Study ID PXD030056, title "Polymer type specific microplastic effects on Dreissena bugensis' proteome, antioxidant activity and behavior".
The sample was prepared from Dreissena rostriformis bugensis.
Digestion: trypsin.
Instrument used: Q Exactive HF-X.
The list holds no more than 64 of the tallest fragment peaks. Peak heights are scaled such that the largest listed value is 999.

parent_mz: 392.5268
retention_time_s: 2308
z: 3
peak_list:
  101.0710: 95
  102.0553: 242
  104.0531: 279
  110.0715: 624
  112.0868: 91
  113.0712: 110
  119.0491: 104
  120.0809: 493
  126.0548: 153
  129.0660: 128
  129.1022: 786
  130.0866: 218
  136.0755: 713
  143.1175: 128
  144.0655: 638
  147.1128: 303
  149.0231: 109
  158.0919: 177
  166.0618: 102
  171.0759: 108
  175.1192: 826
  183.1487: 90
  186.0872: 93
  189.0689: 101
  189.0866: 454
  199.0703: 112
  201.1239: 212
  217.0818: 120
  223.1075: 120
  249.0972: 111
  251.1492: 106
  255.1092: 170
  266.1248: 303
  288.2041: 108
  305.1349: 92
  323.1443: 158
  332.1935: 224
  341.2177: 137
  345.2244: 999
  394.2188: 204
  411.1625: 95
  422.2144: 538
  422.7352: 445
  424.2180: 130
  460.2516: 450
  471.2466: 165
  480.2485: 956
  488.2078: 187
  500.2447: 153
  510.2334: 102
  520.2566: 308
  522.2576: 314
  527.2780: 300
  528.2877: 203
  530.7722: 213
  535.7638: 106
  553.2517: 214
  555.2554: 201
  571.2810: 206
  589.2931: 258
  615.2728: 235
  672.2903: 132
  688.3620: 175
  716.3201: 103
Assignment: DTDRVEDGIR
Match confidence: almost certain
Modified residues: none | Monoisotopic mass: 1174.5578 Da | Precursor mass error: +0.6 ppm | Matched intensity: 41% | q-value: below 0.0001 | Source protein: Vinculin (DPMN_012852, A0A9D4N7T8) | Protein positions: 607-616 | Order taken from the database: none
Assigned peaks: 175.1192 [y1] | 288.2041 [y2] | 345.2244 [y3] | 460.2516 [y4] | 589.2931 [y5] | 688.3620 [y6] | 422.7352 [y7 2+] | 480.2485 [y8 2+] | 530.7722 [y9 2+] | 217.0818 [b2] | 488.2078 [b4] | 716.3201 [b6] | 158.0919 [y1-NH3] | 571.2810 [y5-H2O] | 471.2466 [y8-H2O 2+] | 522.2576 [y9-NH3 2+] | 199.0703 [b2-H2O] | 189.0866 [a2] | 500.2447 [int. DRVE] | 102.0553 [Imm-E] | 112.0868 [Imm-R-NH3]